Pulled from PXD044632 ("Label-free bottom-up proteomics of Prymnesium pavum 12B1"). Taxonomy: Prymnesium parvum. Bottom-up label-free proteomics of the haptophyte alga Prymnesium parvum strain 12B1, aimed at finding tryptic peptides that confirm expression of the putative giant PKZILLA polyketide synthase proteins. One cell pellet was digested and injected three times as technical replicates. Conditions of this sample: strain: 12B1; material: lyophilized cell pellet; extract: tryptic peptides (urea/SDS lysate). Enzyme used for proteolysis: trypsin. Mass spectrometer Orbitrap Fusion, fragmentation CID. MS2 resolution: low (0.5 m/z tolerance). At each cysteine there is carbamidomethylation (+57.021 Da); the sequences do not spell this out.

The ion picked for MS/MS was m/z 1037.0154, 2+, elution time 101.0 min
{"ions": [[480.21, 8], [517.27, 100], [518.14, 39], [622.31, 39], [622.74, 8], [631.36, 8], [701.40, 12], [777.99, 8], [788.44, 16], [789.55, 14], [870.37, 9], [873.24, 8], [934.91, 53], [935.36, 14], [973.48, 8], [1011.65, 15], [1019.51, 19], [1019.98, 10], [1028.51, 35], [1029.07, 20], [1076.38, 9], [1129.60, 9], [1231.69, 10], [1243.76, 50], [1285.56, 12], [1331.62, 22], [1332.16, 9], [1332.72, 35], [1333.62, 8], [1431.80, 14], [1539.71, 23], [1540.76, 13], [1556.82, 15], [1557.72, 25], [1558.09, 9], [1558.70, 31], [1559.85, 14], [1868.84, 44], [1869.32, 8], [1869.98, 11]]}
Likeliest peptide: QEEGAGAVTTDLLSAIPEGSK, strong
Theoretical neutral mass: 2072.0273 Da | Precursor error: -5.4 ppm | Protein: RNA helicase (AB1Y20_000349, A0AB34K638) | Protein positions: 428-448 | Stretches of unproven order: E2-A5, G6-V8, D11-L13, A15-I16, P17-K21
Peaks accounted for: 517.27: y5, 518.14: y5+i, 701.40: y7, 788.44: y8, 973.48: y20^2, 1028.51: parent-18^2, 1129.60: y11, 1285.56: b13, 1331.62: y13, 1539.71: b16-17, 1540.76: b16-17+i, 1556.82: b16, 1558.70: y16, 1559.85: y16+i